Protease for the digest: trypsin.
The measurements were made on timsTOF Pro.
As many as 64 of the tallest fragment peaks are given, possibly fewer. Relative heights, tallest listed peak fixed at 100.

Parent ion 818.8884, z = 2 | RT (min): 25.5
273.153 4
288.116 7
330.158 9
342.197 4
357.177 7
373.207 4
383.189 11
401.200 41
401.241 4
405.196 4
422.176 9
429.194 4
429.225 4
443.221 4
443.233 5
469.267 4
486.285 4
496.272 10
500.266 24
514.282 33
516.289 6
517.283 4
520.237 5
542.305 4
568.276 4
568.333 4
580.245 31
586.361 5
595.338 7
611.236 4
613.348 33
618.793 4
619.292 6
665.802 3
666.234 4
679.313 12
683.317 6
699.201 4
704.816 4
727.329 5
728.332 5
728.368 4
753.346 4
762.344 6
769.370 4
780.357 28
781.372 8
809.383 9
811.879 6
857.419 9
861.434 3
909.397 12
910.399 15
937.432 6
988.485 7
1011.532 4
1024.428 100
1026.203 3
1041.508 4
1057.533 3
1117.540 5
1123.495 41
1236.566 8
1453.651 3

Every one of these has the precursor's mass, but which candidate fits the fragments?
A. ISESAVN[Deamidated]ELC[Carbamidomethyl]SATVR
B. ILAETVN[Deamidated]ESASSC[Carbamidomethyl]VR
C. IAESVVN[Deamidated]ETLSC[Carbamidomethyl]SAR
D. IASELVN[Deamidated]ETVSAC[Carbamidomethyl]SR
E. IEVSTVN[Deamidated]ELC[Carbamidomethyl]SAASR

Choice D (IASELVN[Deamidated]ETVSAC[Carbamidomethyl]SR). b and y ions with a match: 1 for A, 2 for B, 7 for C, 17 for D and 2 for E.

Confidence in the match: almost certain
Ions assigned:
288.116 ASE internal
342.197 ELV internal
373.207 a4
383.189 b4-H2O
401.200 b4
422.176 y3
486.285 a5
496.272 b5-H2O
514.282 b5
580.245 y5
595.338 b6-H2O
613.348 b6
618.793 y11²⁺
679.313 y6
683.317 y12²⁺
728.368 b7
753.346 y14-H2O²⁺
762.344 y14²⁺
780.357 y7
857.419 b8
909.397 y8
1024.428 y9
1057.533 b10
1123.495 y10
1236.566 y11